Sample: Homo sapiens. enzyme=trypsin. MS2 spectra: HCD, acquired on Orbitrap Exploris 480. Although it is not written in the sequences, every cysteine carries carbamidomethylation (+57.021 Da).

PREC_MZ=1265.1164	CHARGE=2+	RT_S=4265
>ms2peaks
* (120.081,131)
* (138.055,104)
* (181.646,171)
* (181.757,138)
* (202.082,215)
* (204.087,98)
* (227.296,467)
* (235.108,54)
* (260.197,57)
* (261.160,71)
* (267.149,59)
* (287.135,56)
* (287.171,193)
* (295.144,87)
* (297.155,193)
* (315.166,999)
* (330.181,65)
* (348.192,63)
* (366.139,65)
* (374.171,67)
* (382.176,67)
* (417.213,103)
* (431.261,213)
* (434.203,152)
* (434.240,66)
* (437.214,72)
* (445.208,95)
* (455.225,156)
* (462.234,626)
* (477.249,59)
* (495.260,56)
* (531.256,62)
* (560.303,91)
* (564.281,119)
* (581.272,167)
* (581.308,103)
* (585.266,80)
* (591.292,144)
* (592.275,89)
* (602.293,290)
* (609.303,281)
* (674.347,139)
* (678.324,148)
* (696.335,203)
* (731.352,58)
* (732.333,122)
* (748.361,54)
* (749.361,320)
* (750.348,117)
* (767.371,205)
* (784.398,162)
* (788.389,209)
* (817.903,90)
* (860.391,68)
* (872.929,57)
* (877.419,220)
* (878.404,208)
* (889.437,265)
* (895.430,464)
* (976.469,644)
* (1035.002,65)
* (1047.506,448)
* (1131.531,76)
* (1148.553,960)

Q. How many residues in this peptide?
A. A total of 23 residues.

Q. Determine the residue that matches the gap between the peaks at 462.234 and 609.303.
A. Observed difference: 147.069. Matching residue: phenylalanine (F). Residue mass: 147.068.

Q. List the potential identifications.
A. {"NSLFFSAQPFEITASTNNEGNLK": "very strong"}

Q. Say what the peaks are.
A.
m/z 315.166: b3
m/z 1148.553: y11
m/z 976.469: y9
m/z 462.234: b4
m/z 895.430: b8
m/z 1047.506: y10
m/z 749.361: b7-H2O
m/z 609.303: b5
m/z 889.437: y8
m/z 877.419: b8-H2O
m/z 202.082: b2
m/z 431.261: y4
m/z 788.389: y7
m/z 878.404: b8-NH3
m/z 767.371: b7
m/z 696.335: b6
m/z 287.171: a3
m/z 297.155: b3-H2O
m/z 434.203: FSAQ internal
m/z 678.324: b6-H2O
m/z 591.292: b5-H2O
m/z 674.347: y6
m/z 120.081: imm F
m/z 750.348: b7-NH3
m/z 581.308: a5
m/z 445.208: b4-NH3
m/z 560.303: y5
m/z 817.903: y15++
m/z 592.275: b5-NH3
m/z 295.144: FF internal
m/z 1131.531: y11-NH3
m/z 261.160: LF internal
m/z 374.171: PFE internal
m/z 382.176: FFS internal
m/z 434.240: a4
m/z 330.181: SLF-H2O internal
m/z 348.192: SLF internal
m/z 267.149: FF-CO internal
m/z 872.929: y16-H2O++
m/z 260.197: y2
m/z 287.135: SAQ internal
m/z 495.260: SLFF internal
m/z 235.108: FS internal